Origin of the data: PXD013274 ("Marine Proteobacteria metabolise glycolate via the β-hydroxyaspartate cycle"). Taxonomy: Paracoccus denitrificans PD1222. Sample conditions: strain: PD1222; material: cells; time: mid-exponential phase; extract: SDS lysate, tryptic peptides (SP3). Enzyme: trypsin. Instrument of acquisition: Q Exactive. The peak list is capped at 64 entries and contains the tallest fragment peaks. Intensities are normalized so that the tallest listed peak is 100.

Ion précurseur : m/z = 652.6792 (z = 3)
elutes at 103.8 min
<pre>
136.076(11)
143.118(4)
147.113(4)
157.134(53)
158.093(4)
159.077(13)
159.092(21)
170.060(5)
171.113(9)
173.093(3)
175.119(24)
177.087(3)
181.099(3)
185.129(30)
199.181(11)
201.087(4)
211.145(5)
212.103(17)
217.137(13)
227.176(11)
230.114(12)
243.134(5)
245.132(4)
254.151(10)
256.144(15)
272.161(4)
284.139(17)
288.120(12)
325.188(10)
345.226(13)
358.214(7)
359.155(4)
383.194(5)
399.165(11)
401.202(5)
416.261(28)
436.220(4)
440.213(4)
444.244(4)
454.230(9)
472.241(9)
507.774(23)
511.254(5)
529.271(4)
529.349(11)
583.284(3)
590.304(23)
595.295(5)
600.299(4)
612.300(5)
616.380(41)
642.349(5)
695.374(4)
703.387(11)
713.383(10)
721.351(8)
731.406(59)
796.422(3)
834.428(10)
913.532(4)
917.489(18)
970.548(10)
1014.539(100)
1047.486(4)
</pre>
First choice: ALSAELGATQPWDSLAGLR, probability 98%
Modifications: none
Elemental formula: C86H138N24O28
Precursor mass error: +2.3 ppm
Matched intensity: 78%
Cleavages seen: 13 of 18
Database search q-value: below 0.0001
Protein's organism: Paracoccus denitrificans
Neutral mass: 1955.016 Da
Annotated peaks:
- 143.118: internal LG-CO
- 157.134: a2+
- 158.093: y1-NH3+
- 159.077: internal SA
- 159.092: imm. W
- 171.113: internal LG
- 173.093: internal AT
- 175.119: y1+
- 185.129: b2+
- 201.087: internal AE
- 212.103: internal TQ-H2O
- 230.114: internal TQ
- 243.134: internal EL
- 254.151: b3-H2O+
- 256.144: internal PW-CO
- 272.161: b3+
- 284.139: internal PW
- 288.120: internal SAE
- 325.188: b4-H2O+
- 345.226: y3+
- 399.165: internal PWD
- 401.202: internal LSAE
- 416.261: y4+
- 444.244: a5+
- 454.230: b5-H2O+
- 472.241: b5+
- 507.774: y9++
- 529.349: y5+
- 616.380: y6+
- 642.349: b7+
- 695.374: b8-H2O+
- 713.383: b8+
- 731.406: y7+
- 796.422: b9-H2O+
- 834.428: y16-NH3++
- 917.489: y8+
- 1014.539: y9+